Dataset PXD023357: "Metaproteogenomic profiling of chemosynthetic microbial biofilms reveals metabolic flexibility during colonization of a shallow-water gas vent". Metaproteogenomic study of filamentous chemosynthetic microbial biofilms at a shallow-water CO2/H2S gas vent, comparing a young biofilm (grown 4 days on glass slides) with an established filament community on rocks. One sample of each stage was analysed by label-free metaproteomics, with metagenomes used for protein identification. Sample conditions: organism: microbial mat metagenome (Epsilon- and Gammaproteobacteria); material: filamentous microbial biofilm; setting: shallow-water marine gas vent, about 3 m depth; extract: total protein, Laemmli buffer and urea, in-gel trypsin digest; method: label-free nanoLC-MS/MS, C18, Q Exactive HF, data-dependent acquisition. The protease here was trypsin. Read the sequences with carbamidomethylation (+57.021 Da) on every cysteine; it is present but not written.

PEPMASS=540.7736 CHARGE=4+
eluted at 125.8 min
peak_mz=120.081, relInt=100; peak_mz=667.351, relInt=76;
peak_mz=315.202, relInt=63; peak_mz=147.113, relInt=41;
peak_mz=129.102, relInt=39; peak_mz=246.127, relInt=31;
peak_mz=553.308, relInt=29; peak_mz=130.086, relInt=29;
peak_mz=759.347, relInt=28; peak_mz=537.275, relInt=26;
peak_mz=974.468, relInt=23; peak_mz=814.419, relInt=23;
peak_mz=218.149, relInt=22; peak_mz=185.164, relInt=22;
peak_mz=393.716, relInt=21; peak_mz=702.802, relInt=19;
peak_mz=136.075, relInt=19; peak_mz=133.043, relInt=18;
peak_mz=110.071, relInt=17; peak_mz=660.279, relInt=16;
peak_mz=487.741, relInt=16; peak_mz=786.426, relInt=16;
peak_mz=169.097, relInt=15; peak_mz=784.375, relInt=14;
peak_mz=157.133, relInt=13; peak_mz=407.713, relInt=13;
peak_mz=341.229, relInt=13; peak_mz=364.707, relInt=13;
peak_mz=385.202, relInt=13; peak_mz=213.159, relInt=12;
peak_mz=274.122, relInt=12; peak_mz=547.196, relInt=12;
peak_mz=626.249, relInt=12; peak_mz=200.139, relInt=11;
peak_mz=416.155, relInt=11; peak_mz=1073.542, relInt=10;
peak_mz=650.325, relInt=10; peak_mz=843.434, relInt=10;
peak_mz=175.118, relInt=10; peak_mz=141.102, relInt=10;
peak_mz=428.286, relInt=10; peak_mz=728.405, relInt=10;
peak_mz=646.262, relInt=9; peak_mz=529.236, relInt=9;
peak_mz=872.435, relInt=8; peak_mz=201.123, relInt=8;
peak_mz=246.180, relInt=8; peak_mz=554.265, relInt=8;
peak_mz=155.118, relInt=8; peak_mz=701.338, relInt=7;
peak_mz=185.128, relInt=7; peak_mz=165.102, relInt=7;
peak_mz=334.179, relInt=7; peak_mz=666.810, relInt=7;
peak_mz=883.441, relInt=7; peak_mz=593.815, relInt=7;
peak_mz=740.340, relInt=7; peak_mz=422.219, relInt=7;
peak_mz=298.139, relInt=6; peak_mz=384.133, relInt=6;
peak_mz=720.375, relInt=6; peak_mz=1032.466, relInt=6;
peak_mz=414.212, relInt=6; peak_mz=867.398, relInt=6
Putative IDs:
1) LARPDNFCIVMDHYIPAK [99%]
Mods: only the fixed ones
Chemical formula: C97H150N26O26S2
Precursor mass error: -0.1 ppm
Matched intensity: 76%
Measured neutral mass: 2159.065 Da
Stretches of unproven order: L1-A2, P4-D5, C8-I9, H13-Y14
Peak identities: 110.071 H immonium, 120.081 F immonium, 129.102 y1-18, 130.086 y1-17, 133.043 C(cam) immonium, 136.075 Y immonium, 141.102 internal-PA-28, 147.113 y1, 157.133 a2, 169.097 internal-PA, 185.128 b2, 185.164 internal-IV-28, 200.139 y2-18, 201.123 y2-17, 213.159 internal-IV, 218.149 y2, 246.127 internal-CI-28, 274.122 internal-CI, 315.202 y3, 334.179 b6^2, 341.229 b3, 364.707 y6^2, 384.133 internal-MDH, 407.713 b7^2, 414.212 internal-HYI, 416.155 internal-DHY, 422.219 y7^2, 428.286 y4, 487.741 y8^2, 529.236 internal-DHYI, 537.275 y9^2, 547.196 internal-MDHY, 553.308 b5, 650.325 b6-17, 667.351 b6, 728.405 y6, 786.426 a7, 814.419 b7, 843.434 y7, 1073.542 y9